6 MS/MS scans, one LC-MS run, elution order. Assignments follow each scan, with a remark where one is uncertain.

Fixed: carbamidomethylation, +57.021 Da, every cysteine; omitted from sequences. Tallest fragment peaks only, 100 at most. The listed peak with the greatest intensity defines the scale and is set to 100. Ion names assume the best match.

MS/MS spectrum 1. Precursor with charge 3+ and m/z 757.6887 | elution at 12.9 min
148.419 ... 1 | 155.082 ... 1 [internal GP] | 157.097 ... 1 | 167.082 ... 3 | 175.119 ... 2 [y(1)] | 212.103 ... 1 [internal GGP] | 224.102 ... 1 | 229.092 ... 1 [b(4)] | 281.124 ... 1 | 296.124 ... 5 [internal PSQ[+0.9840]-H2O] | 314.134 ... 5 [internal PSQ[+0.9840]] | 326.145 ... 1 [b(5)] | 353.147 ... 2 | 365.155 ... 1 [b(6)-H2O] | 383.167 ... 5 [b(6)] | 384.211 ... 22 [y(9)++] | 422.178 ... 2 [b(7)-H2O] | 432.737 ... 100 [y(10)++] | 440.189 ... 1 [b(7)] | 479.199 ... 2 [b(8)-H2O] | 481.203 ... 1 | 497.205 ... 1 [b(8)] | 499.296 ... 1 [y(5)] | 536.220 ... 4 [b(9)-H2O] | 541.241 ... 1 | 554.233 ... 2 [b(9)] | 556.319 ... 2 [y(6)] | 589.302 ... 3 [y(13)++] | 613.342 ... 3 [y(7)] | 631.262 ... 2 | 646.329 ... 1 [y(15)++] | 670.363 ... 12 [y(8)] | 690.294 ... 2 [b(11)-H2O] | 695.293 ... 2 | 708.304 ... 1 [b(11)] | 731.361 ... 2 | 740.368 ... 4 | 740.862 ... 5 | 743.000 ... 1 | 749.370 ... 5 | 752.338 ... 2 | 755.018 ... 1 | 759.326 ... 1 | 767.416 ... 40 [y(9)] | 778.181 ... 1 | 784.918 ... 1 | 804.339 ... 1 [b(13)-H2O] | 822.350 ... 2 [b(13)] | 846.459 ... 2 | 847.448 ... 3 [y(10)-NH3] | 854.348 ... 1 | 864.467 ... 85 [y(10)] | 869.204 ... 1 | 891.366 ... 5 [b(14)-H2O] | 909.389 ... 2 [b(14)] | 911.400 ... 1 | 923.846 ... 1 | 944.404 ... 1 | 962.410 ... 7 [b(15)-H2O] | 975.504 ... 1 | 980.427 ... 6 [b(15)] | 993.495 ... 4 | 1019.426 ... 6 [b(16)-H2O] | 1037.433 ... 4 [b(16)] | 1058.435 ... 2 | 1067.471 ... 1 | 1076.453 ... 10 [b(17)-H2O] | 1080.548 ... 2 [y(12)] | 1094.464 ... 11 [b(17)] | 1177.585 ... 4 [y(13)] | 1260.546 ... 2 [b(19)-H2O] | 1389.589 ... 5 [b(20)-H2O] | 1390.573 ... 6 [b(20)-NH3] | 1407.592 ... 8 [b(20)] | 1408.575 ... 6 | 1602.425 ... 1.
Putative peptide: GGGGPGGGGPGGGSAGGPSQ[+0.9840]PPGGGGPGIR
Estimated probability: 0.99
Other possibilities: none
Modifications: deamidation on Q20 | Error: +0.8 ppm

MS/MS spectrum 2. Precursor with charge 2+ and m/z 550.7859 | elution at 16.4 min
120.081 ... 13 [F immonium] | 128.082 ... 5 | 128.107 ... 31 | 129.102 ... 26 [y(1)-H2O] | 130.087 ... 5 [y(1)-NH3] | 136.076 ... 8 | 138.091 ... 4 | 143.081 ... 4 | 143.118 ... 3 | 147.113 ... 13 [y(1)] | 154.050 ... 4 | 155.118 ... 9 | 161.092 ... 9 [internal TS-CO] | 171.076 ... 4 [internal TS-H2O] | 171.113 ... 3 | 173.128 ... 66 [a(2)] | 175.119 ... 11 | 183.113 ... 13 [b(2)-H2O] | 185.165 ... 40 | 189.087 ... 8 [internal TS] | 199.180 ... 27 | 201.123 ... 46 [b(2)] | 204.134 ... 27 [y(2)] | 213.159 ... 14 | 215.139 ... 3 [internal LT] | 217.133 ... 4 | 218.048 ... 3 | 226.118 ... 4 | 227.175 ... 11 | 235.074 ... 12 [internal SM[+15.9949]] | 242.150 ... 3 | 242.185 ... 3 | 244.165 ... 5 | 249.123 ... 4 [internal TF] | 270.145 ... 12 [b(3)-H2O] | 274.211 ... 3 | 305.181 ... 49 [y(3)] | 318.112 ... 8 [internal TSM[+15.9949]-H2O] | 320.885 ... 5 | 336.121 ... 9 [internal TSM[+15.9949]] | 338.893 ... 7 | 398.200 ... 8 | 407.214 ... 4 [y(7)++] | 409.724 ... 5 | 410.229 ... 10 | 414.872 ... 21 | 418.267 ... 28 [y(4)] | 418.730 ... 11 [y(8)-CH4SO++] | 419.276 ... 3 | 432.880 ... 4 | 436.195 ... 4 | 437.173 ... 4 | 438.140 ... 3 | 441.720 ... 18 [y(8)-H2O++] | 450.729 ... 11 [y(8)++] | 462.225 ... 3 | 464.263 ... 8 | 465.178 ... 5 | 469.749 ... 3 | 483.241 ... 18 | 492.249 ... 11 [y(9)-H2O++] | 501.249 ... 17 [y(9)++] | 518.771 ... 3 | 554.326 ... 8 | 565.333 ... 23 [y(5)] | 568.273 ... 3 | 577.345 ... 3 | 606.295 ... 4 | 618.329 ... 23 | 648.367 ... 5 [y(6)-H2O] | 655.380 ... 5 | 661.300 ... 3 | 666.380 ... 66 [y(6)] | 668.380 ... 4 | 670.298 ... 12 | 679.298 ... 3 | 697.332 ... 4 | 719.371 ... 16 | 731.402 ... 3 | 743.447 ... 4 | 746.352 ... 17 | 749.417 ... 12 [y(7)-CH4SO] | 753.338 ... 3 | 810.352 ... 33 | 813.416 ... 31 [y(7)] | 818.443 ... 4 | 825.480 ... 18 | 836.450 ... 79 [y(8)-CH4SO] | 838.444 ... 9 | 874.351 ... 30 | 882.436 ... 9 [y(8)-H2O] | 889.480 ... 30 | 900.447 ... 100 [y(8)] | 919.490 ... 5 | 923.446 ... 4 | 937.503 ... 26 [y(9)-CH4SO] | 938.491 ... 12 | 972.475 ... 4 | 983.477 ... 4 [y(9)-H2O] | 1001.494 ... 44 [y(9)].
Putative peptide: VTSM[+15.9949]TFLTGK
Estimated probability: 0.99
Other possibilities: none
Modifications: oxidation on M4 | Error: -1.0 ppm

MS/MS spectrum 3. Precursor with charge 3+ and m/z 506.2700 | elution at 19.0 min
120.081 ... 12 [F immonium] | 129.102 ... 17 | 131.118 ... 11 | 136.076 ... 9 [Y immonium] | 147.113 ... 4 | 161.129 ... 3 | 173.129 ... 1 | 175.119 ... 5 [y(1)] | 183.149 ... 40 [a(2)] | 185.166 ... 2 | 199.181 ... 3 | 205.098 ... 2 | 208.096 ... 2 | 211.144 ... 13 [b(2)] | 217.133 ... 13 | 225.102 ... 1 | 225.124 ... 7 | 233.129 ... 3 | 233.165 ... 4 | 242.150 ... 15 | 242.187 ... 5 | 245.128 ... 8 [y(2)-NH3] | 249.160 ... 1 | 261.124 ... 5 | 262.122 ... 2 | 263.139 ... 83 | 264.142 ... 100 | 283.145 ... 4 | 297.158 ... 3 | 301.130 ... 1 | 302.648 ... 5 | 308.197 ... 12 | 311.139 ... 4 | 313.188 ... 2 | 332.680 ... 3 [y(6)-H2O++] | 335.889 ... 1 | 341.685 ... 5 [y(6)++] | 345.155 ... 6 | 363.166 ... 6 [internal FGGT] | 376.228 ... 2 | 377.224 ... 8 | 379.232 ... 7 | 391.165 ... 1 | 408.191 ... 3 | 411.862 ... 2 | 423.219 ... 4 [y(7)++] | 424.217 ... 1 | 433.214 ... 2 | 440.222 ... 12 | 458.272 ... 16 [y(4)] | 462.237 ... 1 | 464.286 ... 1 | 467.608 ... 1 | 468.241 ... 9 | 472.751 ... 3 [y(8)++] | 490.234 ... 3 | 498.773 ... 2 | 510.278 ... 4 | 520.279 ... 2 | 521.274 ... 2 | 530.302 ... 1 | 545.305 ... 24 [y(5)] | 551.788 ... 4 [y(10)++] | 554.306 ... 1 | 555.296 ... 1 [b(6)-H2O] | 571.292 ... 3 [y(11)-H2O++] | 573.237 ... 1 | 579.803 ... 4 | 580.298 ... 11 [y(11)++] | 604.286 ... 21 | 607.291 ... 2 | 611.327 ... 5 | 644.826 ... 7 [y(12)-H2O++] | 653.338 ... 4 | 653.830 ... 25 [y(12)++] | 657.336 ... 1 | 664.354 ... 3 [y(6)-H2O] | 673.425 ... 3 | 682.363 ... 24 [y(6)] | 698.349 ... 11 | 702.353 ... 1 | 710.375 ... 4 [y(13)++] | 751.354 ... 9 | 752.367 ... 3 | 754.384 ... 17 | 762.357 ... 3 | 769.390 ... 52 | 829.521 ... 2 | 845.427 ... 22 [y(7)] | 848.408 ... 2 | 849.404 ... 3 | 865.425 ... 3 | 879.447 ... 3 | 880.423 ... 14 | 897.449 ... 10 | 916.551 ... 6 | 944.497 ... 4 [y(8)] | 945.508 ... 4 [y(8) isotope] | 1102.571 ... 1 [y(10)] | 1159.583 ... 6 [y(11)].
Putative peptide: PIFGGTVYHSPVSR
Estimated probability: 0.99
Other possibilities: none
Modifications: none | Error: +3.1 ppm

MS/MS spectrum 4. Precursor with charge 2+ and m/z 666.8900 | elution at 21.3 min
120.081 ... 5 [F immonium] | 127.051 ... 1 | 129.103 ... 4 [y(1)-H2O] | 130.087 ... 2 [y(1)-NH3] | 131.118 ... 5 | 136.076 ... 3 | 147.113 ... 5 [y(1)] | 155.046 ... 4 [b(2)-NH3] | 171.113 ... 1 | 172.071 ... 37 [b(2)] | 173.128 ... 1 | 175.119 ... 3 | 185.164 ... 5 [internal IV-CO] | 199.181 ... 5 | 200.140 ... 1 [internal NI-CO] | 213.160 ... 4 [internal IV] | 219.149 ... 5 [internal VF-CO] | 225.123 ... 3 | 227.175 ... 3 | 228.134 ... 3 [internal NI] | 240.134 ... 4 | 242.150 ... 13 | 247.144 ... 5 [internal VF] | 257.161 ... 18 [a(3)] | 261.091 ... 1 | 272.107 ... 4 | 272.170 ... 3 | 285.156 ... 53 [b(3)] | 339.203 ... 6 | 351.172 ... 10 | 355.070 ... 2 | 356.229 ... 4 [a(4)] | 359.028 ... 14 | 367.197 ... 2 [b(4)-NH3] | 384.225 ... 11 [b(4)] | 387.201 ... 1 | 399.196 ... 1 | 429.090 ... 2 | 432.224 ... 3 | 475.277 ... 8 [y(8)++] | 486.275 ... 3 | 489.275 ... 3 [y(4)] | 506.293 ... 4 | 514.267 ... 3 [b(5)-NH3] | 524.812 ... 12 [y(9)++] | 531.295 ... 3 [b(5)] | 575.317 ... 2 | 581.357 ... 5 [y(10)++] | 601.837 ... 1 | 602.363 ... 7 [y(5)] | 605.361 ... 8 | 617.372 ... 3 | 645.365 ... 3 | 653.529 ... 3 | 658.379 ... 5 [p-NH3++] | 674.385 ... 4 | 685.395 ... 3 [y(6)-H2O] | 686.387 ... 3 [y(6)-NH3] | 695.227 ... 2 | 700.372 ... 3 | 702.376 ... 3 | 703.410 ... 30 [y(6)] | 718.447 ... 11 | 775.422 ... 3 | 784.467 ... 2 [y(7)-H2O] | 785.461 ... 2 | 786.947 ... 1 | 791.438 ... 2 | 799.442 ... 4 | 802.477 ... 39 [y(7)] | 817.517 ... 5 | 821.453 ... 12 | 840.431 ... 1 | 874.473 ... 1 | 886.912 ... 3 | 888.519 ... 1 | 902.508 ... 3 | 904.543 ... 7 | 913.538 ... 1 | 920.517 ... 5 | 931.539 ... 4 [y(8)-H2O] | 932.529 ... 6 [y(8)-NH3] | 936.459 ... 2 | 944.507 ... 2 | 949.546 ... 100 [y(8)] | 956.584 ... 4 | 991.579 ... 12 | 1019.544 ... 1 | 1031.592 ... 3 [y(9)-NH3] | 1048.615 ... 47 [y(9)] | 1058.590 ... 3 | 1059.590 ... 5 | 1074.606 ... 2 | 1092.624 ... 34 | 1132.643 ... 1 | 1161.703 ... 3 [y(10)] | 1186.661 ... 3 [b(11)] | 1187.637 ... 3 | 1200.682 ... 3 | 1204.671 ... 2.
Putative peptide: GNIVFVTLRGEK
Estimated probability: 0.90
Other possibilities: none
Modifications: none | Error: +7.0 ppm

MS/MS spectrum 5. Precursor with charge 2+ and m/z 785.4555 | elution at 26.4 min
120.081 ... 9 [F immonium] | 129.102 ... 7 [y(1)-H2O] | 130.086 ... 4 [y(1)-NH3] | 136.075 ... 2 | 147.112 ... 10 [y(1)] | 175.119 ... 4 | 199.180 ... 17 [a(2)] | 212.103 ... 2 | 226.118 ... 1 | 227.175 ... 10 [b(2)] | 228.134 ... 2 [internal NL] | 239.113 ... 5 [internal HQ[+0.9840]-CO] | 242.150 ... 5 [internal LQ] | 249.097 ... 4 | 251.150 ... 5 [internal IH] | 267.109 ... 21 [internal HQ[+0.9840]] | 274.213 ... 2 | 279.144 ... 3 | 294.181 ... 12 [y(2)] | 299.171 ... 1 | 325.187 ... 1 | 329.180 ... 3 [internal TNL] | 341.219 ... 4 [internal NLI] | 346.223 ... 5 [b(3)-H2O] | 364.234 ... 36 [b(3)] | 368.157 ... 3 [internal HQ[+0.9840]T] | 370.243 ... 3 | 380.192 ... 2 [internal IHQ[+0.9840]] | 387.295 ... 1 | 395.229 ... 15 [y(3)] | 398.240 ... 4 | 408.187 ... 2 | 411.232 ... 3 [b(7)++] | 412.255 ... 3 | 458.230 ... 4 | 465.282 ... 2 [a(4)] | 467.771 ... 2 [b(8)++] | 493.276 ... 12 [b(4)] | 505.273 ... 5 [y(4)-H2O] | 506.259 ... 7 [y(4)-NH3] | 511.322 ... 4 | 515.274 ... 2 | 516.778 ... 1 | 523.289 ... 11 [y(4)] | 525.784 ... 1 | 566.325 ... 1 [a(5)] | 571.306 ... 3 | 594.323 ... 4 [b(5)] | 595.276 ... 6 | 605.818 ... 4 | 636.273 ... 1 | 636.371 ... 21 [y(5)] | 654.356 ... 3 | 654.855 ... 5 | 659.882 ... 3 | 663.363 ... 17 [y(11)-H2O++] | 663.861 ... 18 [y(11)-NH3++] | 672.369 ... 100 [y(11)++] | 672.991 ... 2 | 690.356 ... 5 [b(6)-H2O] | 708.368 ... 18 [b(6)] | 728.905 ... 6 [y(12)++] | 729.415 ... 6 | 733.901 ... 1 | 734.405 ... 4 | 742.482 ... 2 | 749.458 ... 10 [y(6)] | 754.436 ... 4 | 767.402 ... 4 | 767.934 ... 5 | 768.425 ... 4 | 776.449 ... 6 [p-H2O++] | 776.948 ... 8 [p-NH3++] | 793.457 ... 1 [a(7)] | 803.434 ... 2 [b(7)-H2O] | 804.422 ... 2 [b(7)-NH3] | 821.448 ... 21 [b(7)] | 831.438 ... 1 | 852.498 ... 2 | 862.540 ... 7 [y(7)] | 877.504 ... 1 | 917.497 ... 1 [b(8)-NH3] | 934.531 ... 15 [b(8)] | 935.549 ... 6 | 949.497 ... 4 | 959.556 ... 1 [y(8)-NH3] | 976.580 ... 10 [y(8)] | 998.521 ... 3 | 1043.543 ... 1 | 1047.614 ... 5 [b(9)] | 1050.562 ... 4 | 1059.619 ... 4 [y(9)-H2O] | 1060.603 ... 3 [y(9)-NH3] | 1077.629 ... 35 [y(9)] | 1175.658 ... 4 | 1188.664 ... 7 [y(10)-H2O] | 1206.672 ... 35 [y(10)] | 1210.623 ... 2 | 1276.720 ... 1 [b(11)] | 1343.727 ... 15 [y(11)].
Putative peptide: LIHQ[+0.9840]TNLILQTFK
Estimated probability: 0.99
Other possibilities: none
Modifications: deamidation on Q4 | Error: +2.4 ppm

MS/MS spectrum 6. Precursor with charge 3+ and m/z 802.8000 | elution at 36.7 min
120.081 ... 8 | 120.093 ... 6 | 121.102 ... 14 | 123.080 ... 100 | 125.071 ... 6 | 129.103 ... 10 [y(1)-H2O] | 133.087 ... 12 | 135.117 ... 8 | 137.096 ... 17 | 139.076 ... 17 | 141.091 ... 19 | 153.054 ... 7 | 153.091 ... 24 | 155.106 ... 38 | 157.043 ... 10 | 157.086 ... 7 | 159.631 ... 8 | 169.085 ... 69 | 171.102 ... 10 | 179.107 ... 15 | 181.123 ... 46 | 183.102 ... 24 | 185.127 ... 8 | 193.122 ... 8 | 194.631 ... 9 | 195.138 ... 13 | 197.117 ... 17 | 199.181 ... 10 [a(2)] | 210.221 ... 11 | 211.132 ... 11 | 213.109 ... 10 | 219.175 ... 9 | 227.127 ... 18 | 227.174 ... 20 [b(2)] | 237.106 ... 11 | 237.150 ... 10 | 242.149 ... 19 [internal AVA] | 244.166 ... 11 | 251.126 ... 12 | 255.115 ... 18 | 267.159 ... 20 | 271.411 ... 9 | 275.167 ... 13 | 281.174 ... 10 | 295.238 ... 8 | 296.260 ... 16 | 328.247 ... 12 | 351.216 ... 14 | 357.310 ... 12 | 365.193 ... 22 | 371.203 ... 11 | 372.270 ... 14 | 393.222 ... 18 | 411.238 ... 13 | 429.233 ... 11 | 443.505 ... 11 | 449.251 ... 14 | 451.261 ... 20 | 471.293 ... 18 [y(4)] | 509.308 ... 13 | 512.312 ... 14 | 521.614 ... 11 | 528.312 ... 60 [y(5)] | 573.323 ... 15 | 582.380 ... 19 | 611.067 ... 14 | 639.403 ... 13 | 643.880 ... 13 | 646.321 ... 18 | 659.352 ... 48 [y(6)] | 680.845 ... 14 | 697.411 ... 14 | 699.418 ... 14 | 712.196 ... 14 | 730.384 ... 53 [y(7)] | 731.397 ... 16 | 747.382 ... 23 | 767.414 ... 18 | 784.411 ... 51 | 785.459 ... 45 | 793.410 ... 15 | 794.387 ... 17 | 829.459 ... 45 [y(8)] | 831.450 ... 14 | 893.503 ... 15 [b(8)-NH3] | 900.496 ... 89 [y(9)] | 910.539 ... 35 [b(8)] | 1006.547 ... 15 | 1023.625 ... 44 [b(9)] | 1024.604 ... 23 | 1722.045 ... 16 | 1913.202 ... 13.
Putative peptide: ILVQQTLNILQ[+0.9840]QLAVAMGPNIK
Estimated probability: 0.50
Other possibilities: ILVQQTLNILQQ[+0.9840]LAVAMGPNIK (0.30); ILVQQTLNILQQLAVAMGPNIK picked at isotope +1 (0.05)

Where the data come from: The sample derives from Homo sapiens. The sample: run type: fraction series; strain: HEK293; material: cells; fraction: 20. The protease used was trypsin. Fragmentation was carried out by HCD.